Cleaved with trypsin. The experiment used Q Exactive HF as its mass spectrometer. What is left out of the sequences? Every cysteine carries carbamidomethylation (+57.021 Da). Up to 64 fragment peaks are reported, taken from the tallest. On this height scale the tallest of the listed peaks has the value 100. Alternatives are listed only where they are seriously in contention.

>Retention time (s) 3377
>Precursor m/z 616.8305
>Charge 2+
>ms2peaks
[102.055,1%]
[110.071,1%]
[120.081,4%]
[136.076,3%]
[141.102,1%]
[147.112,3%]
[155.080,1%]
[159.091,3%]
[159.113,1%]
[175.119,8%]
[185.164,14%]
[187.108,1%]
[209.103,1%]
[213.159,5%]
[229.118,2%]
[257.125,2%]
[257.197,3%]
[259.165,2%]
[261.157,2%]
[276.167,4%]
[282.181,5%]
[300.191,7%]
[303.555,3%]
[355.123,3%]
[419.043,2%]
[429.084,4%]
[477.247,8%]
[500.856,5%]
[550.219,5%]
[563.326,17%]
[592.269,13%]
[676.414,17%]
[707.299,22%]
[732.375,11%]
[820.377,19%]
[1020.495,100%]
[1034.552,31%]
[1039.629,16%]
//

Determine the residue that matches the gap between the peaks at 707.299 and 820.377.
Delta = 113.078; match: leucine or isoleucine (L/I) (residue mass 113.084).

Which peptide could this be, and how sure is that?
LVSLLDDGSWK
Confidence in the match: 99%

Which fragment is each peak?
147.112 → y1
477.247 → y4
592.269 → y5
707.299 → y6
820.377 → y7
1020.495 → y9
213.159 → b2
300.191 → b3
282.181 → b3-H2O
185.164 → a2
159.113 → int(VS-CO)
187.108 → int(VS)
229.118 → int(LD)
159.091 → immonium W

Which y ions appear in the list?
y1, y4, y5, y6, y7 and y9.

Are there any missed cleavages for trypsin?
No.

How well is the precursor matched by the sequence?
Calculation gives m/z 616.8297, hence an error of +1.3 ppm.